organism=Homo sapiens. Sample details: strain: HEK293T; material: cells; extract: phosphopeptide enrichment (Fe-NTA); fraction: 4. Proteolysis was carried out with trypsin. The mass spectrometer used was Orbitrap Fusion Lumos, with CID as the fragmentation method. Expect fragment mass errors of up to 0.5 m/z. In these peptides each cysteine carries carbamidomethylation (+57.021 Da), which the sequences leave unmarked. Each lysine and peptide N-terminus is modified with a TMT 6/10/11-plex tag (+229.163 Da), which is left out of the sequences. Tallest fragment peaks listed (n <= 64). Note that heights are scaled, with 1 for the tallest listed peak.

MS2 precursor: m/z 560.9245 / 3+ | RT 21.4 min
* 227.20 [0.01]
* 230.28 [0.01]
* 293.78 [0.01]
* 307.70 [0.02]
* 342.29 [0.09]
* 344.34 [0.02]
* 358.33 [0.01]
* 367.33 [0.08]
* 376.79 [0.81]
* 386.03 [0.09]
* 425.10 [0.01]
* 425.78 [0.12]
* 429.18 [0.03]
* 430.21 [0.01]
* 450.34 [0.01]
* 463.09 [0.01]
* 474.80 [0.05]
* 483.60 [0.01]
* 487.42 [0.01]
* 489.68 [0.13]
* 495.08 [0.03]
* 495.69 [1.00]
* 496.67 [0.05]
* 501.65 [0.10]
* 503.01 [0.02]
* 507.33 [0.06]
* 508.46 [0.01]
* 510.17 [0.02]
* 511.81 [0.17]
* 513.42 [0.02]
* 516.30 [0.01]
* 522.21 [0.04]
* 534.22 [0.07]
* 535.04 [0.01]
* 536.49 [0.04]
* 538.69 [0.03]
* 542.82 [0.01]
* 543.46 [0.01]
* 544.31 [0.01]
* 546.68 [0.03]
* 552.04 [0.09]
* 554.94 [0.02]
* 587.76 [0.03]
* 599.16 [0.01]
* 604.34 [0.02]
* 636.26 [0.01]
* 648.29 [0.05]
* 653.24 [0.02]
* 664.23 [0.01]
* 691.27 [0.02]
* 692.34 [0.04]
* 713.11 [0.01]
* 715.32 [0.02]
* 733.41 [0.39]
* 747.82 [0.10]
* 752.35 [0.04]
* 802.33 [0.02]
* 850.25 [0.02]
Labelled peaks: 733.41: y4 | 425.78: b5-H3PO4++ | 342.29: b4-H3PO4++ | 386.03: b1 | 367.33: y4++ | 534.22: y6++ | 507.33: y2 | 648.29: y8++ | 538.69: b7-H3PO4++ | 587.76: b7++ | 653.24: b8++ | 307.70: b3++ | 850.25: b5-H3PO4 | 508.46: y2 13C
Candidate: RPMS[Phospho]S[Phospho]PEMK (secure)
Modifications: phosphorylation on S4 and phosphorylation on S5
Cleavages seen: 5 of 8
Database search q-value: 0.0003
Measured neutral mass: 1679.752 Da